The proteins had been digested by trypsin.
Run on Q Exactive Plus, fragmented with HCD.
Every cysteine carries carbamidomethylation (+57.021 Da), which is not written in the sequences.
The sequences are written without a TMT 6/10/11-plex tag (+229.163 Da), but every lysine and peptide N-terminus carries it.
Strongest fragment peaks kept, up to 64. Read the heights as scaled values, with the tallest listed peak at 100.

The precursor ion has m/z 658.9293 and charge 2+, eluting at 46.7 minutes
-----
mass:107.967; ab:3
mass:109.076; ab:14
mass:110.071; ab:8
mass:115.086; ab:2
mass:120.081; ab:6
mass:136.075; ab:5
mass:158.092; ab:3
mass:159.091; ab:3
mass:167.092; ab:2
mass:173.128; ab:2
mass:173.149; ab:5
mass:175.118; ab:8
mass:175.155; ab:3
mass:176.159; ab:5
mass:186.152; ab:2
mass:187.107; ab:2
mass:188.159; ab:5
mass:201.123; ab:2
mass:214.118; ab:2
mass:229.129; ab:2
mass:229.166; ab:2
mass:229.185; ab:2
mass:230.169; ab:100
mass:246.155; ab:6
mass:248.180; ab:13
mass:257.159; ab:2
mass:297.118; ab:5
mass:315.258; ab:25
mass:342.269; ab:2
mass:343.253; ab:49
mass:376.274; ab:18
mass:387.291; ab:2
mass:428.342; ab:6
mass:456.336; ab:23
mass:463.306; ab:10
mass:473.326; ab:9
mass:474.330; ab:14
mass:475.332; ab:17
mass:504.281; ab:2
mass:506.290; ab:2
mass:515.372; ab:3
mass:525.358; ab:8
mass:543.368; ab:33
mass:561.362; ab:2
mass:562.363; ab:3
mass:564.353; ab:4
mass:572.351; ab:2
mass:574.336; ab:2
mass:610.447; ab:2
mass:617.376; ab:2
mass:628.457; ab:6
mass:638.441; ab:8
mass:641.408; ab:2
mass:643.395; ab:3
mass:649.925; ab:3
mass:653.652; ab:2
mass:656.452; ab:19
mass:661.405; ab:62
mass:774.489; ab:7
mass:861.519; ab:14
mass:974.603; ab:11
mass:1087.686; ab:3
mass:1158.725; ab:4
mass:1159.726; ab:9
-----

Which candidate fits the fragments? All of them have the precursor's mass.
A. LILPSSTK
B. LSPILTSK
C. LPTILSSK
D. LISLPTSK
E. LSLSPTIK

D. For the b and y ions, the match counts are 6 for A, 5 for B, 4 for C, 11 for D and 5 for E.

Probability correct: 0.99
Labelled peaks: cleaved tag (230.169), y_4 (661.405), b_1 (343.253), b_3 (543.368), a_1 (315.258), b_2 (456.336), b_4 (656.452), y_1 (376.274), y_6 (861.519), y_7 (974.603), y_2 (463.306), b_4-H2O (638.441), b_3-H2O (525.358), y_5 (774.489), a_2 (428.342), a_4 (628.457), y_3 (564.353), y_4-H2O (643.395), parent-H2O²⁺ (649.925), a_3 (515.372), int. IS-CO (173.128), int. IS (201.123)